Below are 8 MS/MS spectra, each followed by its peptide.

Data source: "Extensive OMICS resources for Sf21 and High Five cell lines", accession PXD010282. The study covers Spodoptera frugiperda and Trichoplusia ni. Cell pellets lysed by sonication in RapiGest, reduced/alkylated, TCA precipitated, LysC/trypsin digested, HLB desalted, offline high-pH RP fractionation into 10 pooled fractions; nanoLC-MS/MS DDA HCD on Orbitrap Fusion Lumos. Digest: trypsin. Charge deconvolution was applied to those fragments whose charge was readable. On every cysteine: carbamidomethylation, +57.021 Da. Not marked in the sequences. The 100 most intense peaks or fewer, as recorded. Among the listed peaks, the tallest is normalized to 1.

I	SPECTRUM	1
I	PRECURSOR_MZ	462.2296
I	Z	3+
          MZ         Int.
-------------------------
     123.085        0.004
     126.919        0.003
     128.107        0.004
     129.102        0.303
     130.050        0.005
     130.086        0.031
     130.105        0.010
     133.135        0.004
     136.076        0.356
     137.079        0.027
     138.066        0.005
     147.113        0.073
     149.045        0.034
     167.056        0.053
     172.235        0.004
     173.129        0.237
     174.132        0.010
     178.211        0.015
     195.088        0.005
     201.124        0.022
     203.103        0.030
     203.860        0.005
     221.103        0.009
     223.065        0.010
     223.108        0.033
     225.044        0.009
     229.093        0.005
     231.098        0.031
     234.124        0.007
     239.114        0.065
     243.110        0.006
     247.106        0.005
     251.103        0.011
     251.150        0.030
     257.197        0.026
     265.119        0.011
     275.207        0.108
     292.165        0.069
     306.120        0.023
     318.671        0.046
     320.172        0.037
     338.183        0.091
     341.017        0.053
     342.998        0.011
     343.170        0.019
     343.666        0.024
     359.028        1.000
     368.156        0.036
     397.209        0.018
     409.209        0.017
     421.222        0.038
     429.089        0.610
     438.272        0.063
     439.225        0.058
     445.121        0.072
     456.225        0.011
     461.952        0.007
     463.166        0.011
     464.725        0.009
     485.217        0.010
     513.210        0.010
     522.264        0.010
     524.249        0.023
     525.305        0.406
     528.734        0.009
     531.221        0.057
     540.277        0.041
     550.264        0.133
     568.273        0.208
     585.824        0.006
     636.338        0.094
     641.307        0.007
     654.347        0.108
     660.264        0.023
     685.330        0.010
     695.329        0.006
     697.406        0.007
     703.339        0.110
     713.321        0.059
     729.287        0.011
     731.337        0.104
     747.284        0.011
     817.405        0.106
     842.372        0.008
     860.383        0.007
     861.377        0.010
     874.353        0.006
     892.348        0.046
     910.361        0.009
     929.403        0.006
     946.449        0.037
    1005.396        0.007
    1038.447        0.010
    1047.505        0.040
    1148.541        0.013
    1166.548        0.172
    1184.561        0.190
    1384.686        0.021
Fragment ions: 147.113 is y1 +K, 275.207 is y2 +K, 438.272 is y3 +Y, 525.305 is y4 +S, 654.347 is y5 +E, 817.405 is y6 +Y, 409.209 is y6++, 946.449 is y7 +E, 1047.505 is y8 +T, 524.249 is y8++, 1184.561 is y9 +H, 201.124 is b2 +SL, 338.183 is b3 +H, 568.273 is b5 +TE, 731.337 is b6 +Y, 860.383 is b7 +E, 129.102 is y1-H2O, 130.086 is y1-NH3, 257.197 is y2-H2O, 636.338 is y5-H2O, 318.671 is y5-H2O++, 464.725 is y7-H2O++, 1166.548 is y9-H2O, 320.172 is b3-H2O, 421.222 is b4-H2O, 550.264 is b5-H2O, 713.321 is b6-H2O, 842.372 is b7-H2O, 929.403 is b8-H2O, 173.129 is a2, 540.277 is a5, 703.339 is a6, 456.225 is p-H2O+++, 203.103 is TE-CO internal, 221.103 is HT-H2O internal, 223.108 is SY-CO internal, 231.098 is TE internal, 239.114 is HT internal, 251.103 is SY internal, 251.150 is LH internal, 292.165 is YK internal, 368.156 is HTE internal, 531.221 is HTEY internal, 136.076 is imm. Y, 130.105 is y1-H2O isotope, 137.079 is imm. Y isotope, 174.132 is a2 isotope
Assignment: SLHTEYESYKK (99%)
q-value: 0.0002; Protein's organism: Trichoplusia ni; Observed mass: 1383.667 Da

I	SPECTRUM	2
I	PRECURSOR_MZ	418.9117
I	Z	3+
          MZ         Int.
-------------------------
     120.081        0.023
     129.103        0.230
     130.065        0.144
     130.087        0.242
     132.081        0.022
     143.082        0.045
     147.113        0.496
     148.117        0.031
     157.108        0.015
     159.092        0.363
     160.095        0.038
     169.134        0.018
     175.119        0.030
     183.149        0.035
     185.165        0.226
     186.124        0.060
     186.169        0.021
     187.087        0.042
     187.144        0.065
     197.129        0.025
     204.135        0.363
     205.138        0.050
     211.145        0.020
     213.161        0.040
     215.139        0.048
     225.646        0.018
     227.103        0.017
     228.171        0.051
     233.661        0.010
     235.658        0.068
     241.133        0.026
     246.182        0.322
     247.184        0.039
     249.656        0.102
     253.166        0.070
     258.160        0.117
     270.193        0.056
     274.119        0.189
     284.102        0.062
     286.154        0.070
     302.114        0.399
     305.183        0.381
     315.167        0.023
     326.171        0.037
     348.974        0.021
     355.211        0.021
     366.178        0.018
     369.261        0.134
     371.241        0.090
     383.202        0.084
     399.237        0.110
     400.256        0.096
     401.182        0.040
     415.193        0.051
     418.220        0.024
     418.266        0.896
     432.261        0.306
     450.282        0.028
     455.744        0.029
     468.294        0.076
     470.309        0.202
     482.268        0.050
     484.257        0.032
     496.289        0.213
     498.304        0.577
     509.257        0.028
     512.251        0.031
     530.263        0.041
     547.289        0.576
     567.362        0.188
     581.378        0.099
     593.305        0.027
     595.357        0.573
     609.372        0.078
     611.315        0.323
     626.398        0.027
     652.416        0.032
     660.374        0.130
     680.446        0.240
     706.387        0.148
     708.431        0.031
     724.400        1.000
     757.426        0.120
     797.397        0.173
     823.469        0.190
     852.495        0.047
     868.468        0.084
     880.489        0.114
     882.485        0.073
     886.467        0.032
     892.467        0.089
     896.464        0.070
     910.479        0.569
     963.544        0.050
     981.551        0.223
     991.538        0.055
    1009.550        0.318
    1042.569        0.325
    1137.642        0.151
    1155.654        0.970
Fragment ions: 147.113 is y1 +K, 246.182 is y2 +V, 432.261 is y3 +W, 547.289 is y4 +D, 660.374 is y5 +L, 757.426 is y6 +P, 886.467 is y7 +E, 1042.569 is y8 +R, 1155.654 is y9 +L, 213.161 is b2 +VL, 369.261 is b3 +R, 498.304 is b4 +E, 249.656 is b4++, 595.357 is b5 +P, 823.469 is b7 +LD, 1009.550 is b8 +W, 129.103 is y1-H2O, 130.087 is y1-NH3, 228.171 is y2-H2O, 530.263 is y4-NH3, 1137.642 is y9-H2O, 991.538 is b8-H2O, 185.165 is a2, 470.309 is a4, 567.362 is a5, 981.551 is a8, 183.149 is PL-CO internal, 211.145 is PL internal, 227.103 is EP internal, 270.193 is LR internal, 274.119 is DW-CO internal, 286.154 is RE internal, 302.114 is DW internal, 326.171 is PLD internal, 383.202 is REP internal, 399.237 is LRE internal, 401.182 is DWV internal, 496.289 is LREP internal, 512.251 is PLDW internal, 611.315 is PLDWV internal, 159.092 is imm. W, 148.117 is y1 isotope, 160.095 is imm. W isotope, 186.169 is a2 isotope, 247.184 is y2 isotope
Assignment: VLREPLDWVK (99%)
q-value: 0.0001; Observed mass: 1253.713 Da

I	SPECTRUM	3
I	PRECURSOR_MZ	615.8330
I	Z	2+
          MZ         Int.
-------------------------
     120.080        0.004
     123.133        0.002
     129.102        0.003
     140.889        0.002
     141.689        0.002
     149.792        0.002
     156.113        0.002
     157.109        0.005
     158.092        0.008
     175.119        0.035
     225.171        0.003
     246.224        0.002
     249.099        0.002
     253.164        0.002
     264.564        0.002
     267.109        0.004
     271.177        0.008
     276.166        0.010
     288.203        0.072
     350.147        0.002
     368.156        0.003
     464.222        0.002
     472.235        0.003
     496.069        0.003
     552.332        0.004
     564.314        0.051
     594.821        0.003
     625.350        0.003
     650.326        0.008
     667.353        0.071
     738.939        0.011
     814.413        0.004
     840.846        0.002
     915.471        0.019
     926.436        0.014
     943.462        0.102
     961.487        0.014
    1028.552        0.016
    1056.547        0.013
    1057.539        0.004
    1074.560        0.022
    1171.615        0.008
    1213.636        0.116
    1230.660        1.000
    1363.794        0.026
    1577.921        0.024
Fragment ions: 175.119 is y1 +R, 288.203 is y2 +L, 564.314 is y4 +FE, 1074.560 is y9, 667.353 is b6, 943.462 is b8 +FE, 472.235 is b8++, 1056.547 is b9 +L, 157.109 is y1-H2O, 158.092 is y1-NH3, 271.177 is y2-NH3, 253.164 is b2-NH3, 650.326 is b6-NH3, 926.436 is b8-NH3, 915.471 is a8, 1028.552 is a9, 1230.660 is p, 120.080 is imm. F
Assignment: RLGPQDFELR (99%)
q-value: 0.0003; Observed mass: 1229.651 Da

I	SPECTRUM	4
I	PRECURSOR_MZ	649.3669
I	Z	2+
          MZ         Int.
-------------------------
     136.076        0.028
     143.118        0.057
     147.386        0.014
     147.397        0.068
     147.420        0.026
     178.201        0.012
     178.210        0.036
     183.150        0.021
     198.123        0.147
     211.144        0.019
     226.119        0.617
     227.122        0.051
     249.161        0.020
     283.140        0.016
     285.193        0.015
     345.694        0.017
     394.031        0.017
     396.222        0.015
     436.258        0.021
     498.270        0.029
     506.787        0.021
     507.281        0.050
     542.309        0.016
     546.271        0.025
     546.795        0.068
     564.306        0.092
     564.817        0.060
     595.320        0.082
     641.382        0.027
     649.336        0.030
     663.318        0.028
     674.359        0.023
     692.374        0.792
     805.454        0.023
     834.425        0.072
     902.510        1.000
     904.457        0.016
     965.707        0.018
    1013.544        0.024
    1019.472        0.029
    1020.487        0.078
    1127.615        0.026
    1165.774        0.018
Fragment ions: 498.270 is y4, 595.320 is y5 +P, 692.374 is y6 +P, 805.454 is y7 +L, 902.510 is y8 +P, 1127.615 is y10 +PQ, 564.306 is y10++, 396.222 is b4, 674.359 is y6-H2O, 1013.544 is y9-NH3, 506.787 is y9-H2O++, 507.281 is y9-NH3++, 143.118 is a2, 183.150 is LP-CO internal, 198.123 is PQ-CO internal, 211.144 is LP internal, 226.119 is PQ internal, 436.258 is LPQP internal, 542.309 is PLPPH internal, 227.122 is PQ internal isotope
Assignment: GLPQPLPPHVDK (99%)
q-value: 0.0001; Protein's organism: Trichoplusia ni; Observed mass: 1296.719 Da

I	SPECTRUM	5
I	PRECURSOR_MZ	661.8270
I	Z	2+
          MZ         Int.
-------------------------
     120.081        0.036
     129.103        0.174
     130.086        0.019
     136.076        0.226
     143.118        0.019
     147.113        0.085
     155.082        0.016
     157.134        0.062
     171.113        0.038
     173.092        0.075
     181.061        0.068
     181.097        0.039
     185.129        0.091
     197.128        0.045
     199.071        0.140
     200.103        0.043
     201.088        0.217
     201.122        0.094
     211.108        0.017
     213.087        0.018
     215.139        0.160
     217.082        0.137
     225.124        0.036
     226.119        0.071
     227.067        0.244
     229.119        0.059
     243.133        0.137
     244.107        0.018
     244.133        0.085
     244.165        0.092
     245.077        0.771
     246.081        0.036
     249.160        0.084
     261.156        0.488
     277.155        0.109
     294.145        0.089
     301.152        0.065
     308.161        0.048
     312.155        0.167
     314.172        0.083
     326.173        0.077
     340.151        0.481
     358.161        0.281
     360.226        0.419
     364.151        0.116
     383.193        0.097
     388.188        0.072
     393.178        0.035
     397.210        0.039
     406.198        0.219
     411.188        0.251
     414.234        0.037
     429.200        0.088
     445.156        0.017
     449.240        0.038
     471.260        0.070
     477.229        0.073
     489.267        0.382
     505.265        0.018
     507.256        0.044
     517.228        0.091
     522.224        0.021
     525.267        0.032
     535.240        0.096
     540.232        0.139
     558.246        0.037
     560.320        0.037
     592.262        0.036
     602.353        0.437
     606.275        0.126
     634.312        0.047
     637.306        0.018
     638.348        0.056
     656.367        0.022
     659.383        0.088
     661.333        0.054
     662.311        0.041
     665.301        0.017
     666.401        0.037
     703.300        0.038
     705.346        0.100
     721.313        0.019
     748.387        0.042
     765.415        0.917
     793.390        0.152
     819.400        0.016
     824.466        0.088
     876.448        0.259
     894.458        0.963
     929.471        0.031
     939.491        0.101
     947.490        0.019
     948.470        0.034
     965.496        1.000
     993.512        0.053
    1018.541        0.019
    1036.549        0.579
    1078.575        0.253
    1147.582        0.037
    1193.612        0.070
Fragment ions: 147.113 is y1 +K, 261.156 is y2 +N, 360.226 is y3 +V, 489.267 is y4 +E, 602.353 is y5 +L, 765.415 is y6 +Y, 894.458 is y7 +E, 965.496 is y8 +A, 1078.575 is y9 +L, 1193.612 is y10 +D, 245.077 is b2 +ED, 358.161 is b3 +L, 429.200 is b4 +A, 558.246 is b5 +E, 129.103 is y1-H2O, 130.086 is y1-NH3, 244.133 is y2-NH3, 471.260 is y4-H2O, 748.387 is y6-NH3, 876.448 is y7-H2O, 947.490 is y8-H2O, 948.470 is y8-NH3, 227.067 is b2-H2O, 340.151 is b3-H2O, 411.188 is b4-H2O, 540.232 is b5-H2O, 703.300 is b6-H2O, 217.082 is a2, 157.134 is LA-CO internal, 173.092 is AE-CO internal, 185.129 is LA internal, 201.088 is AE internal, 201.122 is DL-CO internal, 215.139 is LE-CO internal, 225.124 is LE-H2O internal, 229.119 is DL internal, 243.133 is LE internal, 249.160 is YL-CO internal, 277.155 is YL internal, 314.172 is LAE internal, 364.151 is AEY internal, 388.188 is EYL-H2O internal, 406.198 is EYL internal, 505.265 is YLEV internal, 535.240 is EYLE internal, 136.076 is imm. Y, 246.081 is b2 isotope
Assignment: EDLAEYLEVNK (99%)
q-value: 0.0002; Protein's organism: Trichoplusia ni; Observed mass: 1321.639 Da

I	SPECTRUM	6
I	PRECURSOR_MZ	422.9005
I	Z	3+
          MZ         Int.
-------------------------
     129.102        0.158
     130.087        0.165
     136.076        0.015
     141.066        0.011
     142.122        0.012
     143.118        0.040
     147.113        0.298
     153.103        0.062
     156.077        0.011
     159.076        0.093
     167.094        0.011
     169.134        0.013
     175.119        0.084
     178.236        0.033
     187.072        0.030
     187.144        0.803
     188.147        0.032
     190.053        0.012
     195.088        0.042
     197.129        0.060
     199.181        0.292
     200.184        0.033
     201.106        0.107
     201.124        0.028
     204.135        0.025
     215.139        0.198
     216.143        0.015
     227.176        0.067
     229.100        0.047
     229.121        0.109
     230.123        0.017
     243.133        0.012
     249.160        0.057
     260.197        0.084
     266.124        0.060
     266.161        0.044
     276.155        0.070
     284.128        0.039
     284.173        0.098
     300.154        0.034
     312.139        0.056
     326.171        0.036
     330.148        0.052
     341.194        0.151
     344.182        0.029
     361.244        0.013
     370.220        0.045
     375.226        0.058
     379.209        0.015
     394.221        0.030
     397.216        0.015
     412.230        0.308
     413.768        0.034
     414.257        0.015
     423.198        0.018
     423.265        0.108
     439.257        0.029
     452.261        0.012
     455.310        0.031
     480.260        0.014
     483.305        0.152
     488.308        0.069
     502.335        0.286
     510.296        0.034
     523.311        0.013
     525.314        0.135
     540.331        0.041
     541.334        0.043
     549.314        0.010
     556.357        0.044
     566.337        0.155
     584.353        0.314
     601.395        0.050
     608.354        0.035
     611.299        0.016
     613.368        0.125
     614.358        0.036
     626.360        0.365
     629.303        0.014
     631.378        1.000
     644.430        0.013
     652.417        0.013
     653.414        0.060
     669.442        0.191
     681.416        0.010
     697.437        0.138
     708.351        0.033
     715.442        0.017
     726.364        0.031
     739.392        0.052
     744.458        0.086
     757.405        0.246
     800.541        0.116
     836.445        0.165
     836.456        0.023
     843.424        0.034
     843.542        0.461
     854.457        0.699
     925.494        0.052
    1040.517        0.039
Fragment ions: 147.113 is y1 +K, 284.173 is y2 +H, 341.194 is y3 +G, 412.230 is y4 +A, 525.314 is y5 +I, 626.360 is y6 +T, 757.405 is y7 +M, 379.209 is y7++, 854.457 is y8 +P, 925.494 is y9 +A, 1040.517 is y10 +D, 227.176 is b2 +LL, 510.296 is b5 +DAP, 129.102 is y1-H2O, 130.087 is y1-NH3, 266.161 is y2-H2O, 394.221 is y4-H2O, 608.354 is y6-H2O, 739.392 is y7-H2O, 836.445 is y8-H2O, 199.181 is a2, 266.124 is AGH internal, 300.154 is LDA internal, 312.139 is PMT-H2O internal, 330.148 is PMT internal, 200.184 is a2 isotope
Assignment: LLDAPMTIAGHK (99%)
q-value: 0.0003; Protein's organism: Trichoplusia ni; Observed mass: 1265.680 Da

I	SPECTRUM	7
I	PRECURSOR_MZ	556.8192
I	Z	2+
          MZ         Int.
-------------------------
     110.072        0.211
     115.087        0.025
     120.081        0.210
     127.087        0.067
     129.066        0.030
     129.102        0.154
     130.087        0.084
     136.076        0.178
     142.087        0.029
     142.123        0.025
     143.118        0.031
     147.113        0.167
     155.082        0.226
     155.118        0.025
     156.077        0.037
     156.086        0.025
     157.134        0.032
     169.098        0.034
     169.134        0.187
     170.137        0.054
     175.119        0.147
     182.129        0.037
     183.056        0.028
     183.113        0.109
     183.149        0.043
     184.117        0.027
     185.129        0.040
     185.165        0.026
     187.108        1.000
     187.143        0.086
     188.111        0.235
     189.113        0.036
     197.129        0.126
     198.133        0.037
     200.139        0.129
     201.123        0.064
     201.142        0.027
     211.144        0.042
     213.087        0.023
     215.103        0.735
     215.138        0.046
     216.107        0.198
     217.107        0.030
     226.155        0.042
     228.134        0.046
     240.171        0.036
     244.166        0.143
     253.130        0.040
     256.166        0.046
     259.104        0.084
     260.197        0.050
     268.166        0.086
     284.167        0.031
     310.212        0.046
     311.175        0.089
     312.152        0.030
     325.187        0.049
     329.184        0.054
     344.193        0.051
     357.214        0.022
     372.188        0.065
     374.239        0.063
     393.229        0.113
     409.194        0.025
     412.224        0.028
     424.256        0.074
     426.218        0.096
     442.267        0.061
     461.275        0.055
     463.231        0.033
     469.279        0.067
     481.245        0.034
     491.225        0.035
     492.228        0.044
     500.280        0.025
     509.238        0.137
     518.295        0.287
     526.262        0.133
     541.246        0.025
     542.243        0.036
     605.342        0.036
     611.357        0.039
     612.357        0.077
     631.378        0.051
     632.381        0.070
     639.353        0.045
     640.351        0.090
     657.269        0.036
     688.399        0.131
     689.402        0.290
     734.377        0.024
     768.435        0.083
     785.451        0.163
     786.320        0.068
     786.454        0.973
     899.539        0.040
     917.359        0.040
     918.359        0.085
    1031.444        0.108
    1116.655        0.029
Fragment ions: 147.113 is y1 +K, 260.197 is y2 +I, 374.239 is y3 +N, 461.275 is y4 +S, 518.295 is y5 +G, 631.378 is y6 +I, 688.399 is y7 +G, 785.451 is y8 +P, 393.229 is y8++, 215.103 is b2 +DV, 129.102 is y1-H2O, 130.087 is y1-NH3, 357.214 is y3-NH3, 500.280 is y5-H2O, 187.108 is a2, 228.134 is GIG internal, 259.104 is GSN internal, 268.166 is LPG internal, 310.212 is VLP internal, 325.187 is PGIG internal, 372.188 is IGSN internal, 526.262 is PGIGSN internal, 188.111 is a2 isotope, 189.113 is a2 2nd isotope, 216.107 is b2 isotope
Assignment: DVLPGIGSNIK (99%)
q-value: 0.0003; Observed mass: 1111.624 Da

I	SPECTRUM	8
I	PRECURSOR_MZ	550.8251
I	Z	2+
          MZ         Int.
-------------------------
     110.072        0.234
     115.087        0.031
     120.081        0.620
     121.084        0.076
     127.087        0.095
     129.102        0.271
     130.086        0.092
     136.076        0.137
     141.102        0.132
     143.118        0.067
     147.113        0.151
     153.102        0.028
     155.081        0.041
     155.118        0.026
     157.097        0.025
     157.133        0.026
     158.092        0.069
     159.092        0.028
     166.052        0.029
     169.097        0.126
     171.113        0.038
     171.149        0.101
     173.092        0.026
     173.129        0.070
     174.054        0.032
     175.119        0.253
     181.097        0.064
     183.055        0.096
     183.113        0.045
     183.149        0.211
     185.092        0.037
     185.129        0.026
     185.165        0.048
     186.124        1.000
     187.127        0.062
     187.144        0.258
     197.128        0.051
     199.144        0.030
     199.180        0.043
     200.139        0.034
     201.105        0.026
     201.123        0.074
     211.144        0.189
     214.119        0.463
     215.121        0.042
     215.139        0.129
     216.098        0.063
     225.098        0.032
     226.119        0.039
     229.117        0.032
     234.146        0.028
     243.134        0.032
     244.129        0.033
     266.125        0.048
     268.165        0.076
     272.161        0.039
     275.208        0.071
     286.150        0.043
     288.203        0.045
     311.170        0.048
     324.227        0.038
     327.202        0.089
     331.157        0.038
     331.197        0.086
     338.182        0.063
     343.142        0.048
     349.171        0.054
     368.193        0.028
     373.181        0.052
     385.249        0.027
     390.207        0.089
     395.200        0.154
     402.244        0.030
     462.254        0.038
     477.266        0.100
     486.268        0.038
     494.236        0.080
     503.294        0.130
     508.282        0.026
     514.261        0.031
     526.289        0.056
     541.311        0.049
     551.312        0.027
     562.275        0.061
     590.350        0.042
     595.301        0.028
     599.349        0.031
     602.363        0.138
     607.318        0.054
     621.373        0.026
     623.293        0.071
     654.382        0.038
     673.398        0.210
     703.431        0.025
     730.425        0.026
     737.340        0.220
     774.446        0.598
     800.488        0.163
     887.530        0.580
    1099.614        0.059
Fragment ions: 175.119 is y1 +R, 390.207 is y3 +SQ, 503.294 is y4 +L, 602.363 is y5 +V, 673.398 is y6 +A, 774.446 is y7 +T, 887.530 is y8 +I, 214.119 is b2 +NV, 327.202 is b3 +I, 158.092 is y1-NH3, 286.150 is y2-NH3, 373.181 is y3-NH3, 486.268 is y4-NH3, 186.124 is a2, 272.161 is TAV internal, 187.127 is a2 isotope, 215.121 is b2 isotope
Assignment: NVITAVLSQR (99%)
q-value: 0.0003; Protein's organism: Spodoptera frugiperda; Observed mass: 1099.636 Da